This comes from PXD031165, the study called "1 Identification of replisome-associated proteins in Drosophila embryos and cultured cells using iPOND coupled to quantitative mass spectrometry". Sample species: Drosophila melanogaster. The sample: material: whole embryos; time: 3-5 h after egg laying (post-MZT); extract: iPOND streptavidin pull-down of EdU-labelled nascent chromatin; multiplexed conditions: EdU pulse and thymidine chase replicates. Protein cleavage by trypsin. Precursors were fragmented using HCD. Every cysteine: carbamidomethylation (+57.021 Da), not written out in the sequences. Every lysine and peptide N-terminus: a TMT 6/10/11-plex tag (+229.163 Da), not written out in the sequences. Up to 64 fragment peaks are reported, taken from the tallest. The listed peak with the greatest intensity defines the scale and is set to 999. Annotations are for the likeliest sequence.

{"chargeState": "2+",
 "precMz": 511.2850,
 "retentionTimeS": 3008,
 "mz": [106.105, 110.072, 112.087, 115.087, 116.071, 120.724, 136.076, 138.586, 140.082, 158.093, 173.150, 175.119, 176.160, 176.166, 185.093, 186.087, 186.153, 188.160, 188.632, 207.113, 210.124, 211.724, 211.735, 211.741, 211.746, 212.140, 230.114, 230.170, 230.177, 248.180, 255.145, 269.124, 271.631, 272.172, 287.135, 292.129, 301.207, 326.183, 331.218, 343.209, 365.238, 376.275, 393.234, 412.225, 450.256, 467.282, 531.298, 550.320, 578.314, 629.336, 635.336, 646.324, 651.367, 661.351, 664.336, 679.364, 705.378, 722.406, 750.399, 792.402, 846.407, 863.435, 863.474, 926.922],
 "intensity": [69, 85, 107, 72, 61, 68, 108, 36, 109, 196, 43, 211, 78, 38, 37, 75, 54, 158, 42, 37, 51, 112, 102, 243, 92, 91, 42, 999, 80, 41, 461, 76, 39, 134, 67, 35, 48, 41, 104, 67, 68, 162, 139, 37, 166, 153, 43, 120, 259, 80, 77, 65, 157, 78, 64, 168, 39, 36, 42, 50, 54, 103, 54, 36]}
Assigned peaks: y1 +R (175.12) | y2 +P (272.17) | y3 +A (343.21) | y6 +GQT (629.34) | b1 +Y (393.23) | b2 +G (450.26) | b3 +Q (578.31) | b4 +T (679.36) | b5 +A (750.40) | y1-NH3 (158.09) | y2-NH3 (255.15) | y3-NH3 (326.18) | b4-H2O (661.35) | a1 (365.24) | a3 (550.32) | a4 (651.37) | a5 (722.41) | int(GQT-H2O) (269.12) | int(GQT) (287.14) | imm. R-NH3 (112.09) | imm. Y (136.08) | intact tag (230.17)
Best match: YGQTAPR
Assignment confidence: 99%
Other candidates: none close
Mods: only the fixed ones | Error: -0.1 ppm | Intensity explained: 55% | Bonds covered: 6 of 6 | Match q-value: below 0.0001 | Protein match: Transcription factor Clamp (Clamp, Q9V9N4) | Location: 525-531 | Species: Drosophila melanogaster | Neutral mass: 1020.555 Da | Order not shown by the fragments: none